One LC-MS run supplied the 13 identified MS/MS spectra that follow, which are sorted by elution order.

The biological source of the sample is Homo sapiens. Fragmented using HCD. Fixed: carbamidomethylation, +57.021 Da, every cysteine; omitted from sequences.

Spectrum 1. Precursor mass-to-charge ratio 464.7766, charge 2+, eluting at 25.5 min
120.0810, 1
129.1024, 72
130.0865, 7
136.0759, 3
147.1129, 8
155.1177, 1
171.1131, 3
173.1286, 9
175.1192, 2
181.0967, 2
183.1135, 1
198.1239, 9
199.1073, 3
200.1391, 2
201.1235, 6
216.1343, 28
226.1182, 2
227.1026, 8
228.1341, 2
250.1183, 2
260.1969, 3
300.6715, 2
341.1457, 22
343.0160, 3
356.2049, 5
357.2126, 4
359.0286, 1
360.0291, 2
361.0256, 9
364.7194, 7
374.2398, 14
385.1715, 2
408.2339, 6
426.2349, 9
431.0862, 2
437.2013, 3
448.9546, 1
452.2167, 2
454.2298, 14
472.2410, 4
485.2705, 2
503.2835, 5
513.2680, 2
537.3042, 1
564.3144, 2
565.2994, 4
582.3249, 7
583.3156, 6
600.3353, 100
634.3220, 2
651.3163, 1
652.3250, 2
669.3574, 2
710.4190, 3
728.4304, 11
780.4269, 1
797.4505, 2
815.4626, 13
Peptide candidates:
1. ISKPENLK (confidence 0.99)
Precursor mass error: -0.3 ppm
Ion assignments:
129.1024	y(1)-H2O
130.0865	y(1)-NH3
147.1129	y(1)
173.1286	a(2)
183.1135	b(2)-H2O
198.1239	internal SK-H2O
199.1073	internal PE-CO
200.1391	internal NL-CO
201.1235	b(2)
216.1343	internal SK
227.1026	internal PE
228.1341	internal NL
260.1969	y(2)
300.6715	y(5)^2
341.1457	internal PEN
356.2049	y(6)-NH3^2
357.2126	y(3)-NH3
364.7194	y(6)^2
374.2398	y(3)
408.2339	y(7)^2
454.2298	internal PENL
485.2705	y(4)-H2O
503.2835	y(4)
537.3042	b(5)-H2O
582.3249	y(5)-H2O
600.3353	y(5)
652.3250	b(6)-NH3
669.3574	b(6)
710.4190	y(6)-H2O
728.4304	y(6)
797.4505	y(7)-H2O
815.4626	y(7)

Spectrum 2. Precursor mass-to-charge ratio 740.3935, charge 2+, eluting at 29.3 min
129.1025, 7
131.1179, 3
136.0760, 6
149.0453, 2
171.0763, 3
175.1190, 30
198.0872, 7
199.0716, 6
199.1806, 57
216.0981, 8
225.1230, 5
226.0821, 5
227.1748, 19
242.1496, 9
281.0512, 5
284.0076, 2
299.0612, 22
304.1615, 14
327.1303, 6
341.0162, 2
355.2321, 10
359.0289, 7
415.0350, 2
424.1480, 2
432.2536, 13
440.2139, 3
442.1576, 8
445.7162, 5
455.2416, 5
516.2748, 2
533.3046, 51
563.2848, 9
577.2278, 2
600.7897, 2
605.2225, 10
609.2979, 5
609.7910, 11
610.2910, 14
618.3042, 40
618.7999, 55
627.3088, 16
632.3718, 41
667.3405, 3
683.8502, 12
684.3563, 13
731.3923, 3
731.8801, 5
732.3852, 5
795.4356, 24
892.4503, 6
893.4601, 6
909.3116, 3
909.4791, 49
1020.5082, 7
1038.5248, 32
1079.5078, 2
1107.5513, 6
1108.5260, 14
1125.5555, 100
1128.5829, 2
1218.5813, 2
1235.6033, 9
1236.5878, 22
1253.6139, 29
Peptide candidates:
1. LLQSENYVTKRQ(+0.98) (confidence 0.99)
Precursor mass error: -0.3 ppm
Ion assignments:
136.0760	immonium Y
198.0872	internal QS-H2O
199.1806	a(2)
216.0981	internal QS
227.1748	b(2)
242.1496	internal LQ
304.1615	y(2)
355.2321	b(3)
432.2536	y(3)
455.2416	y(7)^2
516.2748	y(4)-NH3
533.3046	y(4)
563.2848	y(9)^2
618.3042	y(10)-H2O^2
618.7999	y(10)-NH3^2
627.3088	y(10)^2
632.3718	y(5)
667.3405	b(6)-H2O
683.8502	y(11)^2
684.3563	y(11)^2 isotope
731.3923	p-H2O^2
731.8801	p-NH3^2
732.3852	p-NH3^2 isotope
795.4356	y(6)
892.4503	y(7)-NH3
893.4601	y(7)-NH3 isotope
909.4791	y(7)
1020.5082	y(8)-H2O
1038.5248	y(8)
1107.5513	y(9)-H2O
1108.5260	y(9)-NH3
1125.5555	y(9)
1235.6033	y(10)-H2O
1236.5878	y(10)-NH3
1253.6139	y(10)

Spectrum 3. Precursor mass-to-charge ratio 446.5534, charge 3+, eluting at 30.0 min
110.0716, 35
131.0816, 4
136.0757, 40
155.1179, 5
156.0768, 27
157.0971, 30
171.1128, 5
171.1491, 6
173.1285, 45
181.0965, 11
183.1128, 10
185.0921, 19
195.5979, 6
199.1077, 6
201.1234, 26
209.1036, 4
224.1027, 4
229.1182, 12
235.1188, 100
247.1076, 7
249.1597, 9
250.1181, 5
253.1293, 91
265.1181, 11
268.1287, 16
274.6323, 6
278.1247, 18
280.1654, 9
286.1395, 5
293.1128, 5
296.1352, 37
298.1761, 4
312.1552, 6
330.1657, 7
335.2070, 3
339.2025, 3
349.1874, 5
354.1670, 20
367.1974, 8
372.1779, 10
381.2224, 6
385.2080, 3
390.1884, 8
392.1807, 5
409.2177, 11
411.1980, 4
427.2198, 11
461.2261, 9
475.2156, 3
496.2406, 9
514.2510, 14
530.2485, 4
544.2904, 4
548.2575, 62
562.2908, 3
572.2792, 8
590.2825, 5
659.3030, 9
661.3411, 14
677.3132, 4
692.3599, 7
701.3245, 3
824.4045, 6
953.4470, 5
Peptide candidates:
1. SPTVEYISAHPH (confidence 0.99)
Precursor mass error: -2.1 ppm
Ion assignments:
110.0716	immonium H
136.0757	immonium Y
156.0768	y(1)
157.0971	a(2)
171.1128	internal PT-CO
173.1285	internal TV-CO
181.0965	internal PT-H2O
183.1128	internal TV-H2O
185.0921	b(2)
195.5979	y(3)^2
199.1077	internal PT
201.1234	internal TV
209.1036	internal AH
229.1182	internal VE
235.1188	y(2)-H2O
253.1293	y(2)
265.1181	internal EY-CO
268.1287	b(3)-H2O
274.6323	y(5)^2
278.1247	internal SAH-H2O
280.1654	internal PTV-H2O
286.1395	b(3)
293.1128	internal EY
296.1352	internal SAH
298.1761	internal PTV
312.1552	internal TVE-H2O
330.1657	internal TVE
367.1974	b(4)-H2O
372.1779	y(3)-H2O
385.2080	b(4)
390.1884	y(3)
392.1807	internal VEY
409.2177	internal ISAH
427.2198	internal PTVE
461.2261	y(4)
496.2406	b(5)-H2O
514.2510	b(5)
530.2485	y(5)-H2O
548.2575	y(5)
590.2825	internal PTVEY
659.3030	b(6)-H2O
661.3411	y(6)
677.3132	b(6)
824.4045	y(7)
953.4470	y(8)

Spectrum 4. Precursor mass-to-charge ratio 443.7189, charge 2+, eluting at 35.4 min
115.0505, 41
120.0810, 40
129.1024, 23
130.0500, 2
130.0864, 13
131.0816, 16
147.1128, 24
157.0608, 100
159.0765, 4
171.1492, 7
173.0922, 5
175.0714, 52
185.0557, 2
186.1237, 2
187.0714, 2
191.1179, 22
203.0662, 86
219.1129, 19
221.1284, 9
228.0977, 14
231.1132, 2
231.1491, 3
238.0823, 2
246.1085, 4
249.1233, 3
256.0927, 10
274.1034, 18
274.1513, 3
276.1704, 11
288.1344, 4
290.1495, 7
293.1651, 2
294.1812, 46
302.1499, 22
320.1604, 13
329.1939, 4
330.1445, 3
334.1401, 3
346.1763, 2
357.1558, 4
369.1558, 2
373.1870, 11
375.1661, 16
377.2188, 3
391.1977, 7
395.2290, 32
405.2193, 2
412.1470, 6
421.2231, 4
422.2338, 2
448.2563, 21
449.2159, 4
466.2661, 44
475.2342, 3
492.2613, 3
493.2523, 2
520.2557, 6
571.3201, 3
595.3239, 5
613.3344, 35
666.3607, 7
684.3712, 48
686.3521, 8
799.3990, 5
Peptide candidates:
1. SDAFATFK (confidence 0.99)
Precursor mass error: +0.0 ppm
Ion assignments:
120.0810	immonium F
129.1024	y(1)-H2O
130.0864	y(1)-NH3
147.1128	y(1)
159.0765	internal DA-CO
173.0922	internal AT
175.0714	a(2)
185.0557	b(2)-H2O
187.0714	internal DA
191.1179	internal AF-CO
203.0662	b(2)
219.1129	internal AF
221.1284	internal TF-CO
231.1132	internal TF-H2O
246.1085	a(3)
249.1233	internal TF
256.0927	b(3)-H2O
274.1034	b(3)
276.1704	y(2)-H2O
290.1495	internal AFA
294.1812	y(2)
302.1499	internal FAT-H2O
320.1604	internal FAT
334.1401	internal DAF
377.2188	y(3)-H2O
391.1977	y(7)-H2O^2
395.2290	y(3)
448.2563	y(4)-H2O
466.2661	y(4)
595.3239	y(5)-H2O
613.3344	y(5)
666.3607	y(6)-H2O
684.3712	y(6)
799.3990	y(7)

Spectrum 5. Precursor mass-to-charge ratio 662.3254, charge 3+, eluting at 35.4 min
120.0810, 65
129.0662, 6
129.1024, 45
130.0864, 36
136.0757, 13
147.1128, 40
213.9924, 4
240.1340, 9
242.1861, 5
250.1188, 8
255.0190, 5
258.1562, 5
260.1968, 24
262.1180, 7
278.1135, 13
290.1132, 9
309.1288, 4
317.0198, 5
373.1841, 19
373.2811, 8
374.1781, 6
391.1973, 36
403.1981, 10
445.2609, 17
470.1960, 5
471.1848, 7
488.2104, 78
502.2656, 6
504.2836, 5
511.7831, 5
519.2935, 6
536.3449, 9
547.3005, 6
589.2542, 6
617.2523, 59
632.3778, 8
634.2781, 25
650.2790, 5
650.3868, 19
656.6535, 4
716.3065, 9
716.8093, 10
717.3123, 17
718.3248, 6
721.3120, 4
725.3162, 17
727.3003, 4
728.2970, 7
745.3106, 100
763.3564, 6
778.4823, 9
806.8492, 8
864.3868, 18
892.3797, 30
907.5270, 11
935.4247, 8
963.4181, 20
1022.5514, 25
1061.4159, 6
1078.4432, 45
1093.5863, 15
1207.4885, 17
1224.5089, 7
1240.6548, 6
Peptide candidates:
1. RTDDEQFADEKNYLIK (confidence 0.99)
Precursor mass error: +0.3 ppm
Ion assignments:
120.0810	immonium F
129.1024	y(1)-H2O
130.0864	y(1)-NH3
136.0757	immonium Y
147.1128	y(1)
242.1861	y(2)-H2O
250.1188	internal NY-CO
258.1562	b(2)
260.1968	y(2)
278.1135	internal NY
309.1288	b(5)^2
373.1841	b(3)
373.2811	y(3)
391.1973	internal NYL
445.2609	y(7)-H2O^2
470.1960	b(4)-H2O
471.1848	b(4)-NH3
488.2104	b(4)
504.2836	internal NYLI
511.7831	y(8)^2
519.2935	internal KNYL
536.3449	y(4)
547.3005	y(9)^2
589.2542	a(5)
617.2523	b(5)
650.3868	y(5)
656.6535	p-NH3^3
716.3065	b(12)-H2O^2
716.8093	b(12)-NH3^2
717.3123	a(6)
725.3162	b(12)^2
727.3003	b(6)-H2O
745.3106	b(6)
778.4823	y(6)
806.8492	b(13)^2
864.3868	a(7)
892.3797	b(7)
907.5270	y(7)
935.4247	a(8)
963.4181	b(8)
1022.5514	y(8)
1061.4159	b(9)-NH3
1078.4432	b(9)
1093.5863	y(9)
1207.4885	b(10)
1240.6548	y(10)

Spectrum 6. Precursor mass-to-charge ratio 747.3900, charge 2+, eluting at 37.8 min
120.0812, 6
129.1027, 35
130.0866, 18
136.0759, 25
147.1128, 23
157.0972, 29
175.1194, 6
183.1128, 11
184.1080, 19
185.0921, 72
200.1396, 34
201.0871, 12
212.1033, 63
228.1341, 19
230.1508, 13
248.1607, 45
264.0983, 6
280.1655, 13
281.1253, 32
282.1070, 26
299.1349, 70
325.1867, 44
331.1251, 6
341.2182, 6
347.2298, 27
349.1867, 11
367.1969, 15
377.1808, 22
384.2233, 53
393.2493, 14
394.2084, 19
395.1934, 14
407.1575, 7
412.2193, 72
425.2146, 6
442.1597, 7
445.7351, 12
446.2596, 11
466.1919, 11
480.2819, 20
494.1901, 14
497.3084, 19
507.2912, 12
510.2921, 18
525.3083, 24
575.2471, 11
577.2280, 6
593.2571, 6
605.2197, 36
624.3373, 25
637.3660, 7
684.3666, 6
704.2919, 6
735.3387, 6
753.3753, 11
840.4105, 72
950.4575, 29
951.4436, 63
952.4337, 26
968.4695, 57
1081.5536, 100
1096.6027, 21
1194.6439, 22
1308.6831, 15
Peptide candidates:
1. (+42.01)-EKLLQSENYVTK (confidence 0.90)
Precursor mass error: -7.9 ppm
Ion assignments:
129.1027	y(1)-H2O
130.0866	y(1)-NH3
136.0759	immonium Y
147.1128	y(1)
230.1508	y(2)-H2O
248.1607	y(2)
331.1251	internal SEN
347.2298	y(3)
377.1808	internal NYV
407.1575	internal ENY
494.1901	internal SENY
510.2921	y(4)
624.3373	y(5)
753.3753	y(6)
840.4105	y(7)
950.4575	y(8)-H2O
951.4436	y(8)-NH3
968.4695	y(8)
1081.5536	y(9)
1194.6439	y(10)

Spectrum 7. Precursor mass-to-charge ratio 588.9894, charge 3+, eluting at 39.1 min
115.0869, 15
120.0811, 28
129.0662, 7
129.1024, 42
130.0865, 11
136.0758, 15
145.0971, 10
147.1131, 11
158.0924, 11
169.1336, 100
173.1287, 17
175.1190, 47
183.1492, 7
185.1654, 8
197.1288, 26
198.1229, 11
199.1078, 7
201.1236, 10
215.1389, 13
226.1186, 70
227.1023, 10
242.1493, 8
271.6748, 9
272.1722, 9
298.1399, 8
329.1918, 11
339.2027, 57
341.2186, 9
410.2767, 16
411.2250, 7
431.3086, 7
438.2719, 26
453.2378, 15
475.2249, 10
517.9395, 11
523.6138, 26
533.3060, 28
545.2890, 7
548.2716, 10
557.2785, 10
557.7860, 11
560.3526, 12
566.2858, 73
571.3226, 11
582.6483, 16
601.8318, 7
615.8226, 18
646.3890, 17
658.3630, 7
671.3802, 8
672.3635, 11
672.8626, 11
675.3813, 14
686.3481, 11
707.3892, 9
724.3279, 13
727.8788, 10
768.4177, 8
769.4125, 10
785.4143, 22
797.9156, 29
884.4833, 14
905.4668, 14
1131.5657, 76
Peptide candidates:
1. PVPQLVPETEDEKKR (confidence 0.99)
Precursor mass error: +2.6 ppm
Ion assignments:
158.0924	y(1)-NH3
169.1336	a(2)
175.1190	y(1)
197.1288	b(2)
271.6748	y(4)-H2O^2
329.1918	y(5)-H2O^2
339.2027	internal PQL
341.2186	internal QLV
431.3086	y(3)
438.2719	internal VPQL
453.2378	y(7)^2
523.6138	y(13)^3
557.2785	y(9)-H2O^2
560.3526	y(4)
566.2858	y(9)^2
615.8226	y(10)^2
672.3635	y(11)^2
672.8626	y(11)^2 isotope
675.3813	y(5)
727.8788	y(12)-NH3^2
905.4668	y(7)
1131.5657	y(9)

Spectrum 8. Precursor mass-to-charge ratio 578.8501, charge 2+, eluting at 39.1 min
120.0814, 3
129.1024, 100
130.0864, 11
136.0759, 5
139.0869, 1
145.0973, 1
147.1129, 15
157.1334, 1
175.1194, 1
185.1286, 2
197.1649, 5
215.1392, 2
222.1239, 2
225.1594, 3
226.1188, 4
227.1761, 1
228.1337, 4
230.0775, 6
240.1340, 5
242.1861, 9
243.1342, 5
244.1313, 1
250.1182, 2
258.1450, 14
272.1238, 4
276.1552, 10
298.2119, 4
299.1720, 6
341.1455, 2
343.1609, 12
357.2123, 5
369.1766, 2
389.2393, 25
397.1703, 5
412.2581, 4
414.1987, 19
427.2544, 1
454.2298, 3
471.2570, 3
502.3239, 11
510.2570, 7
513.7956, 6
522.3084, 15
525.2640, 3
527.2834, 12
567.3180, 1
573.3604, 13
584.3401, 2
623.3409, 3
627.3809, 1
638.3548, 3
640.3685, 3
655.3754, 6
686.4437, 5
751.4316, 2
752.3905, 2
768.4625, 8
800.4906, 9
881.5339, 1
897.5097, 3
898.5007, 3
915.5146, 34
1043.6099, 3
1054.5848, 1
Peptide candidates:
1. LKDNLAILEK (confidence 0.99)
Precursor mass error: -0.6 ppm
Ion assignments:
129.1024	y(1)-H2O
130.0864	y(1)-NH3
147.1129	y(1)
157.1334	internal LA-CO
185.1286	internal LA
215.1392	internal LE-CO
225.1594	b(2)-NH3
227.1761	internal IL
228.1337	internal NL
230.0775	internal DN
242.1861	b(2)
243.1342	internal LE
244.1313	internal KD
258.1450	y(2)-H2O
276.1552	y(2)
298.2119	internal LAI
299.1720	internal NLA
343.1609	internal DNL
357.2123	b(3)
389.2393	y(3)
412.2581	internal NLAI
414.1987	internal DNLA
427.2544	internal AILE
454.2298	b(4)-NH3
471.2570	b(4)
502.3239	y(4)
513.7956	y(9)-NH3^2
522.3084	y(9)^2
567.3180	b(5)-NH3
573.3604	y(5)
584.3401	b(5)
627.3809	a(6)
638.3548	b(6)-NH3
655.3754	b(6)
686.4437	y(6)
751.4316	b(7)-NH3
768.4625	b(7)
800.4906	y(7)
897.5097	y(8)-H2O
915.5146	y(8)
1043.6099	y(9)

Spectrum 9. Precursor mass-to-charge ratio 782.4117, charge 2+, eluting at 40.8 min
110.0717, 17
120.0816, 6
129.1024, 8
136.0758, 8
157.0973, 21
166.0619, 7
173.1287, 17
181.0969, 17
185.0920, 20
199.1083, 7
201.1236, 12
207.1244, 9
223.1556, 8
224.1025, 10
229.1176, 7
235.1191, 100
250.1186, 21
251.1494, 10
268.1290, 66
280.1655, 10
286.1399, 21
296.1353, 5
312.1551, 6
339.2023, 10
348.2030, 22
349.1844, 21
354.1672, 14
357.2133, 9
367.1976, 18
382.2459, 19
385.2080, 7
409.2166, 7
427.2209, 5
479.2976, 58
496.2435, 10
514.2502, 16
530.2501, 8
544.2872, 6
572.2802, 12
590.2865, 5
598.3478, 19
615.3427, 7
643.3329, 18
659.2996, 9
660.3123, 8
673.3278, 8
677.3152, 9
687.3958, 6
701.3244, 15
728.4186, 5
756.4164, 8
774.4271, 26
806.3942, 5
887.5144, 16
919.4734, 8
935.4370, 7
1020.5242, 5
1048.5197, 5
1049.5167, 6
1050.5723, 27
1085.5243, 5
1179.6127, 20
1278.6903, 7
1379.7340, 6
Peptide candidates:
1. SPTVEYISAHPHIL (confidence 0.99)
Precursor mass error: -0.3 ppm
Ion assignments:
110.0717	immonium H
136.0758	immonium Y
157.0973	a(2)
173.1287	internal TV-CO
181.0969	internal PT-H2O
185.0920	b(2)
199.1083	internal PT
201.1236	internal TV
207.1244	internal HP-CO
223.1556	internal HI-CO
229.1176	internal VE
235.1191	internal HP
251.1494	internal HI
268.1290	b(3)-H2O
286.1399	b(3)
296.1353	internal SAH
348.2030	internal PHI
357.2133	a(4)
367.1976	b(4)-H2O
382.2459	y(3)
385.2080	b(4)
409.2166	internal ISAH
427.2209	internal PTVE
479.2976	y(4)
496.2435	b(5)-H2O
514.2502	b(5)
590.2865	internal PTVEY
659.2996	b(6)-H2O
677.3152	b(6)
687.3958	y(6)
756.4164	y(7)-H2O
774.4271	y(7)
887.5144	y(8)
1050.5723	y(9)
1085.5243	b(10)
1179.6127	y(10)
1278.6903	y(11)
1379.7340	y(12)

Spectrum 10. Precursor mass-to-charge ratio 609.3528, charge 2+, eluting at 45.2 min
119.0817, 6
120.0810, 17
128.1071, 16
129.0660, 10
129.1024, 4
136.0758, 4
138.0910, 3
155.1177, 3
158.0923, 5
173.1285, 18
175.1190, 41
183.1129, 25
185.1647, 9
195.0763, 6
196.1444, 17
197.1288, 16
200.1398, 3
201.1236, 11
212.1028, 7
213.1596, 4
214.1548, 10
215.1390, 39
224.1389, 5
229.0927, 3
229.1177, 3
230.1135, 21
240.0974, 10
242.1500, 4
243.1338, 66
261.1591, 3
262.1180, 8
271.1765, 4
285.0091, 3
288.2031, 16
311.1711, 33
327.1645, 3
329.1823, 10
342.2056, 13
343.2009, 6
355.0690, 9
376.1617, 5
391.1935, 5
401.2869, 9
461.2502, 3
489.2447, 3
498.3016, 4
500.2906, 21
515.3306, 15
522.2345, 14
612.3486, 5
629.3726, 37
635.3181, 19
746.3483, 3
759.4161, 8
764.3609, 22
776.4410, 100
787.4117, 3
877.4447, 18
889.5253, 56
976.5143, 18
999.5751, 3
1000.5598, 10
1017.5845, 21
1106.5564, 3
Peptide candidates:
1. VTQIFNNILR (confidence 0.99)
Precursor mass error: -1.4 ppm
Ion assignments:
120.0810	immonium F
158.0923	y(1)-NH3
173.1285	a(2)
175.1190	y(1)
183.1129	b(2)-H2O
201.1236	b(2)
212.1028	internal TQ-H2O
214.1548	internal QI-CO
229.0927	internal NN
230.1135	internal TQ
242.1500	internal QI
261.1591	internal IF
262.1180	internal FN
271.1765	y(2)-NH3
288.2031	y(2)
311.1711	b(3)-H2O
329.1823	b(3)
376.1617	internal FNN
401.2869	y(3)
489.2447	internal IFNN
498.3016	y(4)-NH3
515.3306	y(4)
612.3486	y(5)-NH3
629.3726	y(5)
759.4161	y(6)-NH3
776.4410	y(6)
889.5253	y(7)
1000.5598	y(8)-NH3
1017.5845	y(8)

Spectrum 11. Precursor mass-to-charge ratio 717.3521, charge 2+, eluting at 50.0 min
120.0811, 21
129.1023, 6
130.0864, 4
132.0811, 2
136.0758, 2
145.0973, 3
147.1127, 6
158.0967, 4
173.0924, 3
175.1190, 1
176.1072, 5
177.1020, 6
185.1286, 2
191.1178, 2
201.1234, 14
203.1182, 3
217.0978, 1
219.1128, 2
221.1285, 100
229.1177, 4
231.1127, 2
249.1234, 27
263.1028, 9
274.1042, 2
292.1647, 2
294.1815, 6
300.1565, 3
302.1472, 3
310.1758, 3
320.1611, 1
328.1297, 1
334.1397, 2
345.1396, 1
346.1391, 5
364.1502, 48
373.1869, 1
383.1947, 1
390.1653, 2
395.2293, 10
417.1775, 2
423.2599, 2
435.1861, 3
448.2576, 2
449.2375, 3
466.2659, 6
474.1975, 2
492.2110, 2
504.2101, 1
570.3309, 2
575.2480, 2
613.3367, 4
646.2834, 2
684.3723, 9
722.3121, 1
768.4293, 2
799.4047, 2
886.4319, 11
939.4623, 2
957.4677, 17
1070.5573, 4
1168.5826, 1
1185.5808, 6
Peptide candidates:
1. TFDIASDAFATFK (confidence 0.99)
Precursor mass error: +1.5 ppm
Ion assignments:
120.0811	immonium F
129.1023	y(1)-H2O
130.0864	y(1)-NH3
145.0973	internal AT-CO
147.1127	y(1)
173.0924	internal AT
185.1286	internal IA
191.1178	internal AF-CO
201.1234	internal DI-CO
219.1128	internal AF
221.1285	a(2)
229.1177	internal DI
231.1127	b(2)-H2O
249.1234	b(2)
263.1028	internal FD
274.1042	internal ASD
294.1815	y(2)
300.1565	internal DIA
320.1611	internal FAT
334.1397	internal DAF
345.1396	internal ASDA
346.1391	b(3)-H2O
364.1502	b(3)
395.2293	y(3)
448.2576	y(4)-H2O
449.2375	y(4)-NH3
466.2659	y(4)
613.3367	y(5)
684.3723	y(6)
799.4047	y(7)
886.4319	y(8)
939.4623	y(9)-H2O
957.4677	y(9)
1070.5573	y(10)
1185.5808	y(11)

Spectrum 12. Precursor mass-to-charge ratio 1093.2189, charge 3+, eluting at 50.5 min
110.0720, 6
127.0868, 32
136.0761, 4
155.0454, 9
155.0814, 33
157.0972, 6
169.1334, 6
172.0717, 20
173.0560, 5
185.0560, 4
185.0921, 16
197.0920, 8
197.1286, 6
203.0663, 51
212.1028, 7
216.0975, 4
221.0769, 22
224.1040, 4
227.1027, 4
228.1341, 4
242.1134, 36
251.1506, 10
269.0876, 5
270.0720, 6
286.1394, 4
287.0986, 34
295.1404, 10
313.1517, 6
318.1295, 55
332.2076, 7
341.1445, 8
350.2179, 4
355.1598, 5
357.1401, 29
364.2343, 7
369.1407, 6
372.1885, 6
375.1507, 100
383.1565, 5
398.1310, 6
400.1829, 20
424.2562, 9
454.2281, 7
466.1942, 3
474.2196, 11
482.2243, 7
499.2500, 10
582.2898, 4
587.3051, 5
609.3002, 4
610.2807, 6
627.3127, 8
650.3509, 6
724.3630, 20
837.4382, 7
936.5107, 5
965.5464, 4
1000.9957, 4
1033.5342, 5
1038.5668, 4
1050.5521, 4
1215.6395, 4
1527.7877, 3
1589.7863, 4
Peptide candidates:
1. NGDIVQPVLNPEPNTVSYSQSSLIHLVGPSD at M+1 (confidence 0.90)
Ion assignments:
110.0720	immonium H
127.0868	internal GP-CO
136.0761	immonium Y
155.0454	b(2)-NH3
155.0814	internal GP
157.0972	internal VG
169.1334	internal PV-CO
172.0717	b(2)
173.0560	internal GD
185.0921	internal PS
197.1286	internal PV
203.0663	y(2)-H2O
212.1028	internal NP
216.0975	internal NT
221.0769	y(2)
224.1040	internal GPS-H2O
227.1027	internal PE
228.1341	internal VQ
242.1134	internal GPS
251.1506	internal IH
269.0876	b(3)-H2O
270.0720	b(3)-NH3
286.1394	internal GDI
287.0986	b(3)
295.1404	internal PNT-H2O
313.1517	internal PNT
318.1295	y(3)
341.1445	internal NPE
350.2179	internal HLV
357.1401	y(4)-H2O
364.2343	internal LIH
372.1885	a(4)
375.1507	y(4)
383.1565	b(4)-NH3
400.1829	b(4)
424.2562	internal VQPV
454.2281	internal LNPE
466.1942	internal SYSQ
474.2196	y(5)
482.2243	b(5)-NH3
499.2500	b(5)
587.3051	y(6)
609.3002	b(6)-H2O
610.2807	b(6)-NH3
627.3127	b(6)
650.3509	internal PVLNPE
724.3630	b(7)
837.4382	y(8)
936.5107	b(9)
1000.9957	y(19)^2
1033.5342	b(10)-NH3
1050.5521	b(10)
1589.7863	y(15)

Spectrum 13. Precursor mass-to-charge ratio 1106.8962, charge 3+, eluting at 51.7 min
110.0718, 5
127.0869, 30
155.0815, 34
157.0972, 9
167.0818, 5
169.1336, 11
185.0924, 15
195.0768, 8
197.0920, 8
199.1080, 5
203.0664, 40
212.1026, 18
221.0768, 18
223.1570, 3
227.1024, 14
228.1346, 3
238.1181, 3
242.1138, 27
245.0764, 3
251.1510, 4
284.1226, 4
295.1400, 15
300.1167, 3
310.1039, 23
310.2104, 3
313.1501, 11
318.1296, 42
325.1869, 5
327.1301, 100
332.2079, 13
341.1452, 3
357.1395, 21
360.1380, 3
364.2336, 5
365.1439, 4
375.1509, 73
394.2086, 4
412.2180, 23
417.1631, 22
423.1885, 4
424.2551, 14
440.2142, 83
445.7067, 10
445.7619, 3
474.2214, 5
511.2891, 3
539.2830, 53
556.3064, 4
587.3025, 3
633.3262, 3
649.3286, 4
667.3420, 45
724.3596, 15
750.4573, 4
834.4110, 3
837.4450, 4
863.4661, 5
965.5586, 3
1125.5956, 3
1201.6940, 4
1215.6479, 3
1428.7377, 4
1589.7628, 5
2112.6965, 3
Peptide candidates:
1. (+42.01)-NGDIVQPVLNPEPNTVSYSQSSLIHLVGPSD (confidence 0.90)
Precursor mass error: +7.6 ppm
Ion assignments:
110.0718	immonium H
203.0664	y(2)-H2O
221.0768	y(2)
242.1138	internal GPS
295.1400	internal PNT-H2O
300.1167	y(3)-H2O
310.2104	internal PVL
313.1501	internal PNT
318.1296	y(3)
325.1869	internal VQP
341.1452	internal NPE
357.1395	y(4)-H2O
364.2336	internal LIH
375.1509	y(4)
412.2180	internal PNTV
424.2551	internal VQPV
474.2214	y(5)
587.3025	y(6)
724.3596	y(7)
837.4450	y(8)